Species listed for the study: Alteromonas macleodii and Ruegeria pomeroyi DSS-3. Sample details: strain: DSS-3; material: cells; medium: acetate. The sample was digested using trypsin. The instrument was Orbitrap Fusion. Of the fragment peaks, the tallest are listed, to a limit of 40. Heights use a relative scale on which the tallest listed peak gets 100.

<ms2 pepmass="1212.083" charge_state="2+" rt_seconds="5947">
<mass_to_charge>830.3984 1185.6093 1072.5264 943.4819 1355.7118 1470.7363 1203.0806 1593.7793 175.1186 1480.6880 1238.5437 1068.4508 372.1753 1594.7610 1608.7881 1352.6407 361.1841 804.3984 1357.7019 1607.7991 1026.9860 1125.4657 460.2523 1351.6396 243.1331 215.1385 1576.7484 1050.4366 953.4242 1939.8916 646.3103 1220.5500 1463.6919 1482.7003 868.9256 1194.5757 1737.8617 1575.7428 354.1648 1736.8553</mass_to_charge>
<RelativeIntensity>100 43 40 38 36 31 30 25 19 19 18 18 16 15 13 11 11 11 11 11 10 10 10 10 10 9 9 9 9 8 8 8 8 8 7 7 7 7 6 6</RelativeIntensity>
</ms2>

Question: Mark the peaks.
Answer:
175.12,y1
215.14,a2
243.13,b2
354.16,b3-18
361.18,y3
372.18,b3
460.25,y4
646.31,y6
804.40,y15^2+
830.40,y8
868.93,y16^2+
943.48,y9
953.42,b8
1050.44,b9-18
1068.45,b9
1072.53,y10
1125.47,b10
1185.61,y11
1203.08,precursor-18^2+
1220.55,b11-18
1238.54,b11
1351.64,b12
1352.64,b12 iso1
1355.71,y13
1470.74,y14
1480.69,b13
1575.74,b14-18
1576.75,b14-18 iso1
1593.78,b14
1607.80,y15
1736.86,y16
1737.86,y16 iso1

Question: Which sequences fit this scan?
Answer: ELELSDEHDGIIELPSGEVGER
Reliability: almost certain, 99%

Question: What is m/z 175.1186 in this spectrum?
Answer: m/z 175.1186 is due to y1, that is, the last residue (R), charge 1+.

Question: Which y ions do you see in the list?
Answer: y1, y3, y4, y6, y8, y9, y10, y11, y13, y14, y15 and y16.

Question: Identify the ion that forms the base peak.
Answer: m/z 830.3984 is labelled y8, which refers to the last 8 residues (PSGEVGER), charge 1+.

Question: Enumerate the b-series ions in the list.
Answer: b2, b3, b8, b9, b10, b11, b12, b13 and b14.